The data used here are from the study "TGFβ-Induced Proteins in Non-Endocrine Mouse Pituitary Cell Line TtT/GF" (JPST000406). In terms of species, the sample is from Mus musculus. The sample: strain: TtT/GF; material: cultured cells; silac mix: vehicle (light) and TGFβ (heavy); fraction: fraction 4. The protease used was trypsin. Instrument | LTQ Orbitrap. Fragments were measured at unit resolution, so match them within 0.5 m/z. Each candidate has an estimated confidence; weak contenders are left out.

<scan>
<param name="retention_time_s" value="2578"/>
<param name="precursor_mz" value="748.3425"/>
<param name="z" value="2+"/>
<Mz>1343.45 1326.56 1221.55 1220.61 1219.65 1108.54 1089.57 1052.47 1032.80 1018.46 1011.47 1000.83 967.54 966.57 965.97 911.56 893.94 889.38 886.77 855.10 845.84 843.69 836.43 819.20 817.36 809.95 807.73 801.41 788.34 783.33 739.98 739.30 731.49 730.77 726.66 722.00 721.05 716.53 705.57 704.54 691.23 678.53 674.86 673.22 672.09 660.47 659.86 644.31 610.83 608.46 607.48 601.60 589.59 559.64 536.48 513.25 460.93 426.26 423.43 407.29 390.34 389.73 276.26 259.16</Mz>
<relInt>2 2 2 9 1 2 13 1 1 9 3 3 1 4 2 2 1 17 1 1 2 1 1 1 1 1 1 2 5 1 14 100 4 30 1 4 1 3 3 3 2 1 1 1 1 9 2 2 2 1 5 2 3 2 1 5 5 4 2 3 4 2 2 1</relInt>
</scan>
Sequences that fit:
  QFMAETQFSSGEK[+6.0201], 99%
Mods: a heavy SILAC label on K13; Chemical formula: C58[13C]6H96N16O23S; Matched intensity: 60%; Observed mass: 1494.670 Da; Residues whose order the peaks leave open: Q1-F2, S10-K13
Explained peaks: 739.30 is parent-18^2+, 889.38 is y8, 1089.57 is y10, 660.47 is y6, 1220.61 is y11, 1018.46 is y9, 513.25 is y5, 788.34 is y7, 607.48 is b5, 426.26 is y4, 390.34 is b3-17, 966.57 is b8-17, 407.29 is b3, 1221.55 is y11 isotope, 608.46 is b5 isotope, 967.54 is b8-17 isotope